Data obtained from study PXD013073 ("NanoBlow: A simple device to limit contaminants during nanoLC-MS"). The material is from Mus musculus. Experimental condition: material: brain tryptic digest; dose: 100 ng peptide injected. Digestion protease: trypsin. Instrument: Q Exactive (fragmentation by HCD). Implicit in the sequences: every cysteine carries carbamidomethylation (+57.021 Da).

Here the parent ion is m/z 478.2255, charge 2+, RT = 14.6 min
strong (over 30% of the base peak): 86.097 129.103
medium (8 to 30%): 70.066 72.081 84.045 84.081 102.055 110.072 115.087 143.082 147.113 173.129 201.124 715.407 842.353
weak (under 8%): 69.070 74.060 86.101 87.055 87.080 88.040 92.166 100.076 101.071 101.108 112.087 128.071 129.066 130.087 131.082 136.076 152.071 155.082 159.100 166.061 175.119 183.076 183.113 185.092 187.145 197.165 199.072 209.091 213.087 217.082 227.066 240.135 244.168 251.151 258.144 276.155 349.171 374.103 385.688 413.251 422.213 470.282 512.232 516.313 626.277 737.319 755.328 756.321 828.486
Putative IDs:
* ISENYSDK (99%)
Calculated mass: 954.4294 Da
Matched intensity: 62%
Bonds covered: 6 of 7
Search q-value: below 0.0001
From protein: Electrogenic sodium bicarbonate cotransporter 1 (Slc4a4, O88343)
Protein's organism: Mus musculus
Observed mass: 954.436 Da
Residues the ladder does not order: S6-D7
Peak labels:
* 147.113 = y1
* 349.171 = y3
* 512.232 = y4
* 626.277 = y5
* 755.328 = y6
* 842.353 = y7
* 201.124 = b2
* 129.103 = y1-H2O
* 130.087 = y1-NH3
* 183.113 = b2-H2O
* 173.129 = a2
* 199.072 = internal-SE-H2O
* 217.082 = internal-SE
* 84.045 = imm(E-H2O)
* 84.081 = imm(K-NH3)
* 86.097 = imm(L/I)
* 87.055 = imm(N)
* 88.040 = imm(D)
* 101.108 = imm(K)
* 102.055 = imm(E)
* 136.076 = imm(Y)